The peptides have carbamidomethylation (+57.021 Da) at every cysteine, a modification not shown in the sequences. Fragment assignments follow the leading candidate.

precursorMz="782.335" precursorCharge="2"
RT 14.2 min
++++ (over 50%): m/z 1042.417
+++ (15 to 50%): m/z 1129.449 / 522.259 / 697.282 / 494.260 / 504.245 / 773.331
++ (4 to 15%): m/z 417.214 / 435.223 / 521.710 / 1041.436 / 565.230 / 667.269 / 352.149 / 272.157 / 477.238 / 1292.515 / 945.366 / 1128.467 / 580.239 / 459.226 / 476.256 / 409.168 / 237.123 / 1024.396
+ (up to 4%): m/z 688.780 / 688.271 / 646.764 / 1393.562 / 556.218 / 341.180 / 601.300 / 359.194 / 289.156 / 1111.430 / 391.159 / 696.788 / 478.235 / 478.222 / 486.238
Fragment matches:
- 1042.417: y(9)
- 1129.449: y(10)
- 522.259: b(5)
- 697.282: y(12)++
- 494.260: a(5)
- 504.245: b(5)-H2O
- 773.331: precursor-H2O++
- 417.214: b(4)-H2O
- 435.223: b(4)
- 521.710: y(9)++
- 565.230: y(10)++
- 667.269: y(6)
- 352.149: internal TYS
- 272.157: b(3)
- 1292.515: y(11)
- 945.366: y(8)
- 580.239: y(5)
- 1024.396: y(9)-H2O
- 688.780: y(12)-NH3++
- 688.271: y(12)-H2O++
- 646.764: y(11)++
- 1393.562: y(12)
- 556.218: y(10)-H2O++
- 601.300: b(6)-H2O
- 1111.430: y(10)-H2O
- 391.159: y(3)-NH3
Match: GLTYSPYN[+0.9840]SDGTCK (0.50) or GITYSPYN[+0.9840]SDGTCK (0.50)
Mass alone cannot separate the I and L versions.

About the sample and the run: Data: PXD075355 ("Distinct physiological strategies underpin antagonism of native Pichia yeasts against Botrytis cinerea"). Species in the dataset: Pichia kudriavzevii and Pichia kluyveri. Conditions of this sample: material: cells from culture; treatment: mono-culture. Proteins were digested with trypsin. Acquisition instrument: timsTOF Pro.